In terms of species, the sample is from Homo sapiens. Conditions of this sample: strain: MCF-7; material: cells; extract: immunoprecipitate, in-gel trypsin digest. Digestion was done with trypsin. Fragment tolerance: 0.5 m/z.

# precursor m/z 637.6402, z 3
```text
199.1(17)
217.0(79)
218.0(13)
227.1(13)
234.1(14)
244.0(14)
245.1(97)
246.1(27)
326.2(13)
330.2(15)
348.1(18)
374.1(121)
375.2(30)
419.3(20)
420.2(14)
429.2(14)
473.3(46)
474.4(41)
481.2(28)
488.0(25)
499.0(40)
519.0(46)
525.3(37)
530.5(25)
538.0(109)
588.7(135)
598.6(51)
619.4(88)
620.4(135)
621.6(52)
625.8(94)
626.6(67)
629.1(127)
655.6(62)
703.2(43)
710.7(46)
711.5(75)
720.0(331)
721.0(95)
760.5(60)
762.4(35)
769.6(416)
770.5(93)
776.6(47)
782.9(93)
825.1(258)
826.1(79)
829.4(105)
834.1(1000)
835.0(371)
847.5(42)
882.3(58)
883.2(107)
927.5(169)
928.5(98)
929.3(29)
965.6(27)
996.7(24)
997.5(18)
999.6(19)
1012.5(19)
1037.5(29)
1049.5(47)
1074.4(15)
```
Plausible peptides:
1) (+26.02)-FAEVEC(+57.02)LAESHQHLSK	65%
Annotation:
```text
199.1(17) ?
217.0(79) ?
218.0(13) ?
227.1(13) ?
234.1(14) ?
244.0(14) ?
245.1(97) b2+
246.1(27) ?
326.2(13) ?
330.2(15) ?
348.1(18) ?
374.1(121) b3+
375.2(30) ?
419.3(20) ?
420.2(14) ?
429.2(14) ?
473.3(46) b4+
474.4(41) ?
481.2(28) ?
488.0(25) ?
499.0(40) ?
519.0(46) y9++
525.3(37) ?
530.5(25) ?
538.0(109) b9++
588.7(135) ?
598.6(51) ?
619.4(88) ?
620.4(135) ?
621.6(52) ?
625.8(94) ?
626.6(67) ?
629.1(127) ?
655.6(62) y11++
703.2(43) ?
710.7(46) ?
711.5(75) ?
720.0(331) y12++
721.0(95) ?
760.5(60) ?
762.4(35) b6+
769.6(416) y13++
770.5(93) ?
776.6(47) ?
782.9(93) b13++
825.1(258) y14-H2O++
826.1(79) ?
829.4(105) ?
834.1(1000) y14++
835.0(371) ?
847.5(42) ?
882.3(58) ?
883.2(107) b15++
927.5(169) ?
928.5(98) ?
929.3(29) ?
965.6(27) y8+
996.7(24) ?
997.5(18) ?
999.6(19) ?
1012.5(19) ?
1037.5(29) ?
1049.5(47) ?
1074.4(15) ?
```